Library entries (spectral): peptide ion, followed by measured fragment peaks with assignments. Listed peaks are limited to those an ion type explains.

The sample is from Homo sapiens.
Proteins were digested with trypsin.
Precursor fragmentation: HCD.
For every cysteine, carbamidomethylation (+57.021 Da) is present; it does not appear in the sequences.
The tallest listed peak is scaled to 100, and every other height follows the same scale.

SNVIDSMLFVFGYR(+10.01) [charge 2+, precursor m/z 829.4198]
120.082	1	Imm-F
174.088	6	a2
184.071	2	b2-H2O
185.056	7	b2-NH3
185.127	6	y1
185.165	5	internal VI-CO
186.125	2	internal NV-CO
202.082	100	b2
213.160	2	internal VI
214.119	2	internal NV
273.155	6	a3
284.124	3	b3-NH3
301.151	52	b3
328.187	3	internal VID
348.189	2	y2
397.209	2	b4-NH3
405.212	9	y3
414.235	4	b4
447.187	3	internal IDSM
451.234	1	internal FVFG
512.232	1	b5-NH3
529.259	2	b5
552.280	12	y4
598.277	2	b6-H2O
616.290	2	b6
651.350	9	y5
729.328	2	b7-H2O
747.329	3	b7
798.418	27	y6
860.413	2	b8
911.501	26	y7
1042.542	15	y8
1106.546	2	b10
1129.573	35	y9
1226.589	4	y10-H2O
1244.601	85	y10
1339.670	2	y11-H2O
1357.685	62	y11
1456.749	8	y12
1473.713	1	b13
How sure: 0.99

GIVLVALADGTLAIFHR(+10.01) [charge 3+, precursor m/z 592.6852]
120.081	31	Imm-F
143.118	100	a2
171.113	82	b2
185.128	41	y1
185.165	50	internal IV-CO
187.145	4	internal TL-CO
213.160	50	internal IV
215.140	4	internal TL
256.165	7	internal ALA
270.181	82	b3
274.106	3	internal DGT
284.197	37	internal LVA
300.154	6	internal LAD
312.228	10	internal VLV
322.187	11	y2
355.237	4	internal VALA
355.273	6	a4
371.197	4	internal ALAD
383.265	26	b4
397.285	4	internal LVAL
469.255	36	y3
482.339	4	b5
520.288	6	y9 2+
555.799	15	y10 2+
582.339	22	y4
612.344	17	y11 2+
647.861	20	y12 2+
653.377	37	y5
697.396	9	y13 2+
697.894	13	y13 2+ iso1
766.459	26	y6
867.512	13	y7
924.530	35	y8
1039.558	52	y9
How sure: 0.99